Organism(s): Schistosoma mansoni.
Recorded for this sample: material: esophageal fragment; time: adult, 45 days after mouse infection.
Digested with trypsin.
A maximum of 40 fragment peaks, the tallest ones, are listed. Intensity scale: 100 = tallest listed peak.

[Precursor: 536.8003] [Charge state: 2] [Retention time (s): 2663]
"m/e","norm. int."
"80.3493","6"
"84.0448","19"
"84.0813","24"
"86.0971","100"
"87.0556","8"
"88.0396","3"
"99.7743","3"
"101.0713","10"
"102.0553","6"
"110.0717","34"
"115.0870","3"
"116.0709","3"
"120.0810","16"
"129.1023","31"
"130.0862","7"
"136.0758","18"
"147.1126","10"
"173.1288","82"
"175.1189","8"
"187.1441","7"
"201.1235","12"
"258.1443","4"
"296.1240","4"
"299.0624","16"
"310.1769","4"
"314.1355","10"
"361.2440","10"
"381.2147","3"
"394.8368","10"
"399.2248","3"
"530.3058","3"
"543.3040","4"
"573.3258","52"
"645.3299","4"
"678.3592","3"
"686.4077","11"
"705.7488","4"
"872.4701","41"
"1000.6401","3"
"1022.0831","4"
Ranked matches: {"SLGEIPDTIK": 0.99}
Error: +4.5 ppm; Explained intensity: 71%; Bonds covered: 6 of 9; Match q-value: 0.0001; From protein: Eukaryotic translation initiation factor 4C (G4VMA1); Residues: 105-114; Measured neutral mass: 1071.586 Da
Matched peaks:
86.0971 → L/I immonium
173.1288 → a2
573.3258 → y5
872.4701 → y8
129.1023 → y1-H2O
84.0813 → K-NH3 immonium
84.0448 → E-H2O immonium
201.1235 → b2
686.4077 → y6
147.1126 → y1
314.1355 → internal PDT
361.2440 → y3
130.0862 → y1-NH3
102.0553 → E immonium
258.1443 → b3
296.1240 → internal PDT-H2O
88.0396 → D immonium
399.2248 → y7-H2O(2+)